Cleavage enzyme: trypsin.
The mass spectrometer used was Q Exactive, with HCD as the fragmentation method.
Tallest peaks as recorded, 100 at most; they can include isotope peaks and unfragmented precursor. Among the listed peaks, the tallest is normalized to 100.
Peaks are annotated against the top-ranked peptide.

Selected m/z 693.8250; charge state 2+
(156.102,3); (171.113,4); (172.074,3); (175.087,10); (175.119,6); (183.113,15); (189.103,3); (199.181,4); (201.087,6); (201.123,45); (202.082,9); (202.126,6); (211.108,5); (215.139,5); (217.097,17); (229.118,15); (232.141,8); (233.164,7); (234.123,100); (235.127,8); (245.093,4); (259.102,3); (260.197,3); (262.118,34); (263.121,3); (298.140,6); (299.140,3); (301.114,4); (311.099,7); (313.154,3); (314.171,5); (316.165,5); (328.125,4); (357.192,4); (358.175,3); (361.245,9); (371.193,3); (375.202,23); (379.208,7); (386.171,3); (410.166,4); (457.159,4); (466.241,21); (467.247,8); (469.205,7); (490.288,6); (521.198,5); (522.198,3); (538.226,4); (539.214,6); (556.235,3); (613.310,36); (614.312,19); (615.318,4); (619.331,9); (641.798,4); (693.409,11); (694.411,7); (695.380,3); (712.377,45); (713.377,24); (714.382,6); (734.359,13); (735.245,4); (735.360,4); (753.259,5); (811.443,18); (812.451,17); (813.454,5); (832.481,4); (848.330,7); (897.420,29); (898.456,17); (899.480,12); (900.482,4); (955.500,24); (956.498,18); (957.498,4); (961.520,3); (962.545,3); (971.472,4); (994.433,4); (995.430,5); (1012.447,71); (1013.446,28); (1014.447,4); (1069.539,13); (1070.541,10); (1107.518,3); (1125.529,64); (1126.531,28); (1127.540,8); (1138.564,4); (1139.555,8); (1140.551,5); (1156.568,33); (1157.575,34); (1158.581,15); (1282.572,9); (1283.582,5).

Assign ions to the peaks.
260.20  y2
361.25  y3
490.29  y4
619.33  y5
734.36  y6
897.42  y7
1012.45  y8
1125.53  y9
262.12  b2
375.20  b3
994.43  y8-H2O
995.43  y8-NH3
1107.52  y9-H2O
245.09  b2-NH3
357.19  b3-H2O
358.18  b3-NH3
234.12  a2
235.13  a2 isotope
263.12  b2 isotope
735.36  y6 isotope
1013.45  y8 isotope
1014.45  y8 2nd isotope
1126.53  y9 isotope
1127.54  y9 2nd isotope

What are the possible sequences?
1. NFLDYDEETIK, probability 0.99
Another precursor seems to contribute: EVSNGSVVFSFGR, 2+, precursor 692.84. Ions: y1 175.12, b2 229.12, y2 232.14, y3 379.21, y4 466.24, y5 613.31, y6 712.38, y7 811.44, y9 955.50, y10 1069.54, y11 1156.57